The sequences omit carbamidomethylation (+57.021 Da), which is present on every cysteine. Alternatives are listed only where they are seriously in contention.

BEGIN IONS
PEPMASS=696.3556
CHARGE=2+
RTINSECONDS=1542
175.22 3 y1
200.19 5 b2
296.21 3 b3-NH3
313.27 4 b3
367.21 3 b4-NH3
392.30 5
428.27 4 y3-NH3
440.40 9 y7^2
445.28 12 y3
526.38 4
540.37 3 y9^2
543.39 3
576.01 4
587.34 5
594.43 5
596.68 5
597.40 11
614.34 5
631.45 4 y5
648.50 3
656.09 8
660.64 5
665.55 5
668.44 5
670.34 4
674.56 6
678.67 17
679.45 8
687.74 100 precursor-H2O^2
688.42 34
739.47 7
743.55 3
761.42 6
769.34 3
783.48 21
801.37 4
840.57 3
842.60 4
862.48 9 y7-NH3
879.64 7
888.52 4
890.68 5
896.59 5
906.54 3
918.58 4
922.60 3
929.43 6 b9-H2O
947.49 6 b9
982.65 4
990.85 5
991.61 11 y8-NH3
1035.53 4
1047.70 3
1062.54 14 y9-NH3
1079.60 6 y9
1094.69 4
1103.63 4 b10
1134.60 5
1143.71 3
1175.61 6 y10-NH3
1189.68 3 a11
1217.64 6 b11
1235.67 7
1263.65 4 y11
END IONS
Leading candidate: QAIAETFADRNR
Match confidence: secure, 99%
Modified residues: none
Elemental formula: C58H94N20O20
Monoisotopic mass: 1390.6953 Da
Share of listed intensity explained: 47%
Bond coverage: 8 of 11
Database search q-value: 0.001
Measured neutral mass: 1390.697 Da

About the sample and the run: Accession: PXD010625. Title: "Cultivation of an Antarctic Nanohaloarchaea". Experimental condition: run type: fraction series; organism: Candidatus Nanohaloarchaeum antarcticus with Halorubrum lacusprofundi (enrichment co-culture); material: cells (whole cell protein extract); extract: SDS-PAGE gel slice, in-gel trypsin digest; fraction: gel slice below 52 kDa. Digestion was done with trypsin. The instrument was Orbitrap Fusion Lumos. Fragment tolerance: 0.5 m/z.